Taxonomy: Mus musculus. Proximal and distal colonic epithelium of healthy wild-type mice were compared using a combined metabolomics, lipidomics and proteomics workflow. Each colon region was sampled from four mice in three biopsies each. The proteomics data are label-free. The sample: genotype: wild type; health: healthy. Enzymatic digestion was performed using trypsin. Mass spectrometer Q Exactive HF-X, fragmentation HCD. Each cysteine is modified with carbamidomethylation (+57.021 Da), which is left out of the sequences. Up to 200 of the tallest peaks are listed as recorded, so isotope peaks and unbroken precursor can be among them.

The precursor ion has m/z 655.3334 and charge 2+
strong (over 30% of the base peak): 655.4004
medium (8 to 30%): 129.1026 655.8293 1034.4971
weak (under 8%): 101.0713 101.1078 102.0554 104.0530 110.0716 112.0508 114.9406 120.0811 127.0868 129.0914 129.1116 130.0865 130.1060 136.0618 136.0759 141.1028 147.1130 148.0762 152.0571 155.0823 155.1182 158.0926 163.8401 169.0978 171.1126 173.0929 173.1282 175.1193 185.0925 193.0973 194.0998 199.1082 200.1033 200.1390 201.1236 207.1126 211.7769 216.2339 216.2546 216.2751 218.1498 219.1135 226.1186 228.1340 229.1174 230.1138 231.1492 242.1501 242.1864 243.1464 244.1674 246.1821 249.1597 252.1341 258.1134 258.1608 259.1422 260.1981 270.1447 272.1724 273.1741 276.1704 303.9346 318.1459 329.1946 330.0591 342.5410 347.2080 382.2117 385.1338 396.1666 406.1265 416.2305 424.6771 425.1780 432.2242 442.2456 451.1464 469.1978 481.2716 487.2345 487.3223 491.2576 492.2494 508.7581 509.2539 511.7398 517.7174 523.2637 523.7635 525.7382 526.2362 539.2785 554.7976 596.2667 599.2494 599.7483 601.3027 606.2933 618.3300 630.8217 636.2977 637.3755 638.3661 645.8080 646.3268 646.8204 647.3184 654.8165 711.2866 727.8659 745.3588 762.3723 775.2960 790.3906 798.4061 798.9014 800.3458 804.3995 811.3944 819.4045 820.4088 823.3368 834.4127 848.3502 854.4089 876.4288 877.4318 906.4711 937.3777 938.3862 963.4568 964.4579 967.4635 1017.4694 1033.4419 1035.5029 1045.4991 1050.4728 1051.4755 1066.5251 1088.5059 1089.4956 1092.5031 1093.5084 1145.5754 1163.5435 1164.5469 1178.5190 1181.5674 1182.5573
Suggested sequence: KFASGGCDNLIK [very high, 99%]
Molecular formula: C56H92N16O18S; Intensity explained: 34%; Source protein: Protein SEC13 homolog (Sec13, Q9D1M0); Stretches of unproven order: C7-D8
Ion assignments:
m/z 147.1130: y1
m/z 260.1981: y2
m/z 487.3223: y4
m/z 762.3723: y6
m/z 819.4045: y7
m/z 876.4288: y8
m/z 963.4568: y9
m/z 1034.4971: y10
m/z 1181.5674: y11
m/z 276.1704: b2
m/z 347.2080: b3
m/z 491.2576: b5
m/z 823.3368: b8
m/z 937.3777: b9
m/z 469.1978: b9 2+
m/z 1050.4728: b10
m/z 525.7382: b10 2+
m/z 1163.5435: b11
m/z 129.1026: y1-H2O
m/z 130.0865: y1-NH3
m/z 242.1864: y2-H2O
m/z 745.3588: y6-NH3
m/z 1017.4694: y10-NH3
m/z 258.1608: b2-H2O
m/z 259.1422: b2-NH3
m/z 329.1946: b3-H2O
m/z 416.2305: b4-H2O
m/z 1033.4419: b10-NH3
m/z 101.1078: a1
m/z 646.3268: precursor-H2O 2+
m/z 646.8204: precursor-NH3 2+
m/z 200.1390: internal NL-CO
m/z 219.1135: internal FA
m/z 228.1340: internal NL
m/z 120.0811: Imm-F
m/z 130.1060: y1-H2O 13C
m/z 526.2362: b10 2+ 13C
m/z 647.3184: precursor-NH3 2+ 13C
m/z 820.4088: y7 13C
m/z 877.4318: y8 13C
m/z 938.3862: b9 13C
m/z 964.4579: y9 13C
m/z 1035.5029: y10 13C
m/z 1051.4755: b10 13C
m/z 1164.5469: b11 13C